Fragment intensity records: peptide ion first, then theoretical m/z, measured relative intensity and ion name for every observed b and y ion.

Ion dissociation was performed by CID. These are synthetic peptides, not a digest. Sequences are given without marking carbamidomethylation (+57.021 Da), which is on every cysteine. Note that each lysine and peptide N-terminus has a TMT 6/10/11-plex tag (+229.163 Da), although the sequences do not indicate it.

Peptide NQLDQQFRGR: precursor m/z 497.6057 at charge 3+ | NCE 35
232.140 3 y2+
344.213 2 b1+
388.242 8 y3+
396.217 100 y6++
453.731 2 y7++
472.272 12 b2+
535.310 1 y4+
574.302 2 y9++
585.356 5 b3+
630.338 3 b8++
658.849 5 b9++
700.383 52 b4+
791.427 1 y6+
828.441 1 b5+

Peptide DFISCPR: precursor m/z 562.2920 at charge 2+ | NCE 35
175.119 5 y1+
272.172 14 y2+
345.197 69 b1+
432.202 8 y3+
492.266 39 b2+
519.234 26 y4+
605.350 44 b3+
632.318 26 y5+
692.382 35 b4+
779.387 100 y6+
852.412 61 b5+
949.465 6 b6+

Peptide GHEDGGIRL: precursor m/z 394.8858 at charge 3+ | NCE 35
132.102 2 y1+
212.629 18 b2++
258.169 2 y5++
277.150 31 b3++
287.192 4 b1+
288.203 17 y2+
315.682 1 y6++
334.664 100 b4++
363.174 11 b5++
380.203 7 y7++
401.287 6 y3+
424.251 61 b2+
448.733 2 y8++
458.309 11 y4+
515.330 58 y5+
526.278 2 b8++
553.293 2 b3+
630.357 32 y6+
759.400 5 y7+

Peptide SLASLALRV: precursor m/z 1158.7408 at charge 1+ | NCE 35
430.286 11 b2+
458.309 2 y4+
501.323 22 b3+
571.393 4 y5+
588.355 37 b4+
658.425 3 y6+
701.440 49 b5+
729.462 5 y7+
772.477 100 b6+
842.546 7 y8+
885.561 63 b7+
1041.662 77 b8+

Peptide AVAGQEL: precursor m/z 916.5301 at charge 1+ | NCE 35
301.207 18 b1+
400.276 39 b2+
471.313 33 b3+
528.334 21 b4+
616.330 3 y6+
656.393 60 b5+
785.435 100 b6+

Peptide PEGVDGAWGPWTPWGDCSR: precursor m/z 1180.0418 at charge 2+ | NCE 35
422.182 16 y3+
456.266 17 b2+
513.287 8 b3+
537.209 2 y4+
594.230 5 y5+
612.355 9 b4+
727.382 100 b5+
780.309 1 y6+
784.404 11 b6+
816.854 3 y14++
855.441 27 b7+
874.368 2 y15++
877.362 50 y7+
978.410 14 y8+
1016.934 1 y18++
1041.520 30 b8+
1098.542 25 b9+
1164.489 1 y9+
1261.542 16 y10+
1318.563 33 y11+
1381.674 11 b11+
1482.721 20 b12+
1504.643 19 y12+
1575.680 4 y13+
1632.701 85 y14+
1747.728 10 y15+
1765.854 3 b14+
1822.875 1 b15+
1903.818 9 y17+
1937.902 12 b16+

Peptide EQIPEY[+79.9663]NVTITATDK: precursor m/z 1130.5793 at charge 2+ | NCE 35
359.213 14 b1+
376.276 44 y1+
487.271 58 b2+
491.303 6 y2+
539.321 2 y8++
592.350 13 y3+
600.355 82 b3+
663.387 14 y4+
697.408 2 b4+
717.858 2 y10++
764.435 39 y5+
782.379 2 y11++
826.451 12 b5+
830.905 5 y12++
877.519 14 y6+
887.447 4 y13++
951.477 3 y14++
978.567 27 y7+
1069.480 13 b6+
1077.635 33 y8+
1183.523 8 b7+
1191.678 7 y9+
1282.592 19 b8+
1383.640 3 b9+
1434.708 7 y10+
1496.724 10 b10+
1563.750 15 y11+
1660.803 100 y12+
1668.808 3 b12+
1769.856 2 b13+
1773.887 11 y13+
1884.883 28 b14+

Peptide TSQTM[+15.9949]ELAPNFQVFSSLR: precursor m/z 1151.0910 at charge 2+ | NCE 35
609.336 9 y5+
923.434 18 b6+
1036.518 27 b7+
1097.574 27 y9+
1107.555 64 b8+
1194.627 100 y10+
1265.664 45 y11+
1378.748 18 y12+

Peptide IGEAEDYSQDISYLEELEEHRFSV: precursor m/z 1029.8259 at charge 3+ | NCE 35
343.254 4 b1+
400.276 1 b2+
508.288 13 y4+
529.318 9 b3+
573.283 3 y9++
600.355 5 b4+
637.804 2 y10++
645.347 19 y5+
694.346 5 y11++
729.398 13 b5+
774.389 19 y6+
775.878 9 y12++
819.394 13 y13++
844.425 38 b6+
875.936 20 y14++
903.432 29 y7+
933.449 9 y15++
997.479 100 y16++
1007.488 49 b7+
1016.516 10 y8+
1040.995 2 y17++
1094.520 12 b8+
1122.526 22 y18++
1145.559 14 y9+
1180.040 8 y19++
1222.579 11 b9+
1244.561 4 y20++
1274.601 28 y10+
1280.080 4 y21++
1290.595 14 b20++
1337.606 34 b10+
1344.601 2 y22++
1368.646 10 b21++
1373.112 12 y23++
1387.685 17 y11+
1442.180 2 b22++
1450.690 25 b11+
1485.696 1 b23++
1537.722 8 b12+
1550.749 11 y12+
1637.781 12 y13+
1700.785 6 b13+
1750.865 2 y14+
1813.869 3 b14+
1865.892 3 y15+
1942.912 3 b15+

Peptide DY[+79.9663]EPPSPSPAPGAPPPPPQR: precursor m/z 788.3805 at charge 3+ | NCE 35
249.145 2 y4++
297.672 7 y5++
345.197 3 b1+
346.198 7 y6++
394.724 100 y7++
400.230 7 y3+
430.243 3 y8++
497.283 13 y4+
507.280 47 y10++
542.799 2 y11++
588.227 4 b2+
594.336 52 y5+
634.841 7 y13++
683.367 37 y14++
691.389 25 y6+
717.269 37 b3+
775.410 2 y16++
814.322 4 b4+
823.936 8 y17++
859.478 26 y8+
888.457 2 y18++
911.375 2 b5+
916.500 9 y9+
998.407 37 b6+
1009.972 3 y19++
1013.553 39 y10+
1084.590 2 y11+
1095.460 12 b7+
1181.643 5 y12+
1182.492 17 b8+
1350.582 29 b10+
1575.693 27 b13+